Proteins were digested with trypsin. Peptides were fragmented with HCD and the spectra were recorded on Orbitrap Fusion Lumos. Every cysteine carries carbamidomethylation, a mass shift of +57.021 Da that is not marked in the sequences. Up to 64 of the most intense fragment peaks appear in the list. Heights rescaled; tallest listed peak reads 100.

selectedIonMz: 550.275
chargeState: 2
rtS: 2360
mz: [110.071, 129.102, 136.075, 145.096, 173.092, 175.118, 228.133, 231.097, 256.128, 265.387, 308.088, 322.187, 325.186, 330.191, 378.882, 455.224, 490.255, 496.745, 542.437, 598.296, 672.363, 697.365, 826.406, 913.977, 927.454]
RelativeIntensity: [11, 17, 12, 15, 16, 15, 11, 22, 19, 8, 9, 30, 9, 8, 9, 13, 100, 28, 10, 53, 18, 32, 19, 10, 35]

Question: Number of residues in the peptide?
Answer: Length: 9 residues.

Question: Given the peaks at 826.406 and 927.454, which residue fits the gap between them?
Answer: The difference is 101.048, which corresponds to threonine (T), residue mass 101.048.

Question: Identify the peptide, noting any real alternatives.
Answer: ATTEVFEFR
Certainty: 0.99

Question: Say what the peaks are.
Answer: 145.096 (a2) | 173.092 (b2) | 175.118 (y1) | 231.097 (internal TE) | 256.128 (b3-H2O) | 322.187 (y2) | 455.224 (y7-H2O²⁺) | 598.296 (y4) | 697.365 (y5) | 826.406 (y6) | 927.454 (y7)

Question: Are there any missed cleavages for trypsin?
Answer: None present.